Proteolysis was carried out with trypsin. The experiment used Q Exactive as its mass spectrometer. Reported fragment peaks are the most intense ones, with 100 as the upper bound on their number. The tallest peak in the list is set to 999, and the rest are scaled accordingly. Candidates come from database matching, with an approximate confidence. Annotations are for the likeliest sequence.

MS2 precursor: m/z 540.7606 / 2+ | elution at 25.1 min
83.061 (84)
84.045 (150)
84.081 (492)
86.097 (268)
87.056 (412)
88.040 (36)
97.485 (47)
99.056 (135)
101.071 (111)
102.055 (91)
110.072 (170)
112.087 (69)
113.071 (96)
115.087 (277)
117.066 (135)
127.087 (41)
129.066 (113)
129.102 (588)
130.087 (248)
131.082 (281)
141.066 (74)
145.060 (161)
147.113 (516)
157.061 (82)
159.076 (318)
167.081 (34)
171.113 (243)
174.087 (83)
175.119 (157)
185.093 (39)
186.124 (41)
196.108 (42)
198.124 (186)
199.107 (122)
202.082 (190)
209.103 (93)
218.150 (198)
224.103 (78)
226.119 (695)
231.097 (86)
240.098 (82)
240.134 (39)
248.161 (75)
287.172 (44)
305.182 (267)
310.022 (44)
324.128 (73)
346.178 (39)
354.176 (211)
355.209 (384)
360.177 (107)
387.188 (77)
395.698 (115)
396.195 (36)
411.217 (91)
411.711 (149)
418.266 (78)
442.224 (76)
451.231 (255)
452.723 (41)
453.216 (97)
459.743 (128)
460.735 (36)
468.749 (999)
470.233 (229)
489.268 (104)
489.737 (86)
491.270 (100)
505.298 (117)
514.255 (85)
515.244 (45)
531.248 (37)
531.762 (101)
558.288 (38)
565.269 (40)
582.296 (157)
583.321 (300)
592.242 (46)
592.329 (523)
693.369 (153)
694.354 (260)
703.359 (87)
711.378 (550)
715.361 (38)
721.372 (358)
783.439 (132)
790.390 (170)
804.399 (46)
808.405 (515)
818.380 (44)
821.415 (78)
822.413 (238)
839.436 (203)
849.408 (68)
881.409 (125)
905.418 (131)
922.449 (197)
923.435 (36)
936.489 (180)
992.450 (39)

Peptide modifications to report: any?
No, there is none to report.

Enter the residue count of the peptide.
Residue count: 11.

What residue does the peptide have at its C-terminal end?
Lysine (K).

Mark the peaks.
imm E-H2O (84.045), imm K-NH3 (84.081), imm L/I (86.097), imm N (87.056), imm E (102.055), y(1)-H2O (129.102), y(1)-NH3 (130.087), a(2) (131.082), b(2)-H2O (141.066), y(1) (147.113), b(2) (159.076), y(2) (248.161), y(3)-H2O (287.172), y(3) (305.182), y(8)-H2O++ (395.698), y(8)-NH3++ (396.195), y(4) (418.266), y(9)-H2O++ (452.723), y(9)-NH3++ (453.216), y(5) (505.298), p-H2O++ (531.762), y(6) (592.329), y(7)-H2O (703.359), y(7) (721.372), y(8)-H2O (790.390), y(8) (808.405), y(9)-NH3 (905.418), y(9) (922.449), y(10)-NH3 (992.450)

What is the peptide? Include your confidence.
ASNSESSLGTK
Posterior probability: 0.99
Probably mixed in: GSPQQIDHAK (2+, m/z 540.77): b(2) (145.060), y(2) (218.150), y(3) (355.209), y(4) (470.233), y(5) (583.321), y(6) (711.378), y(7) (839.436), y(8) (936.489)